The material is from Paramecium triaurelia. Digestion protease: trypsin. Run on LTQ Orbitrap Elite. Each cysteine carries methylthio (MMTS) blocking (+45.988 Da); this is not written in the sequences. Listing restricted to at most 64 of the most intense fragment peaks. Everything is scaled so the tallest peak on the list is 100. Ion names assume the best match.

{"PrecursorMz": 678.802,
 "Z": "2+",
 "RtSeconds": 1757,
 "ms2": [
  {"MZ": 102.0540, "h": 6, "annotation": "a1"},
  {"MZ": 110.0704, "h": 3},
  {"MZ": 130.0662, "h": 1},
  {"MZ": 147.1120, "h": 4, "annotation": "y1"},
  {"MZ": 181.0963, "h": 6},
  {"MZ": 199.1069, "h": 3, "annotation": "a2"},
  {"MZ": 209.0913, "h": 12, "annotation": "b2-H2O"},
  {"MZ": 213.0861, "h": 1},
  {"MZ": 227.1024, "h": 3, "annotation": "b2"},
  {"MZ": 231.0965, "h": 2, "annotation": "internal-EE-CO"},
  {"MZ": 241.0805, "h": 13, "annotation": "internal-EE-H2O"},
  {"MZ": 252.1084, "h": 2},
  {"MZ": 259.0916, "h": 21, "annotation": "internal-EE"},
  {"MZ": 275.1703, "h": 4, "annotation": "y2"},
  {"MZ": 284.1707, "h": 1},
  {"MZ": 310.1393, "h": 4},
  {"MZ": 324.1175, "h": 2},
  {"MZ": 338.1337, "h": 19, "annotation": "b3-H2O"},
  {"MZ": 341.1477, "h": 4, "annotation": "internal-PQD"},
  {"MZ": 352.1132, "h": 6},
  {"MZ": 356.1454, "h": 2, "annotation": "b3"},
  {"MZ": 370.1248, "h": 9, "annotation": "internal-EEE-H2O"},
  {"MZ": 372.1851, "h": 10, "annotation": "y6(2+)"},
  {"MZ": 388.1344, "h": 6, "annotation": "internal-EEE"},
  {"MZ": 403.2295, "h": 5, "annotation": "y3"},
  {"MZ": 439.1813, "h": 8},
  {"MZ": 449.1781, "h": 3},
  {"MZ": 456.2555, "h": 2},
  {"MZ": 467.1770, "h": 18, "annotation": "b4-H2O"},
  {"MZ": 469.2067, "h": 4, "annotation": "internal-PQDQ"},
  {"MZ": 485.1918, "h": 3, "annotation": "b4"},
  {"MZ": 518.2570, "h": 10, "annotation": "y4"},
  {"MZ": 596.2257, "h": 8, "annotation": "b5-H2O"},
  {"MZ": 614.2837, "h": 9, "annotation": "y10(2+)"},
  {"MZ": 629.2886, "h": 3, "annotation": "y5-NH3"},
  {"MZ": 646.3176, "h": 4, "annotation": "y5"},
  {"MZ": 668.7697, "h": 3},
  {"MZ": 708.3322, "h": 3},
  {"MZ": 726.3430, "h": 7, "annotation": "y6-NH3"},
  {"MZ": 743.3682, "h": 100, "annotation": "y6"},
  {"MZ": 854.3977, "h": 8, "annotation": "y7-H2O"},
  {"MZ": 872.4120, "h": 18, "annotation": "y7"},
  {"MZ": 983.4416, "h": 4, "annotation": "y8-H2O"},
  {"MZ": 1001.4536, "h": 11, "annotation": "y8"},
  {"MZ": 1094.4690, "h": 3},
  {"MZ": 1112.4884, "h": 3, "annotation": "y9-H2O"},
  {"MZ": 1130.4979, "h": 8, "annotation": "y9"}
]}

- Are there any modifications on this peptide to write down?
  The answer is no.

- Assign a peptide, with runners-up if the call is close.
  1. EPEEEPQDQQK, probability 99%

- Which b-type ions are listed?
  b2, b3 and b4.

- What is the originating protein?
  SET domain-containing protein (POCTA_138.1.T1630045, A0A8S1YGU4, Paramecium octaurelia), residues 223 to 233; number of other genes with the same peptide: 2.

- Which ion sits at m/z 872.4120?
  For m/z 872.4120, the assignment is y7: the last 7 residues (EPQDQQK), charge 1+.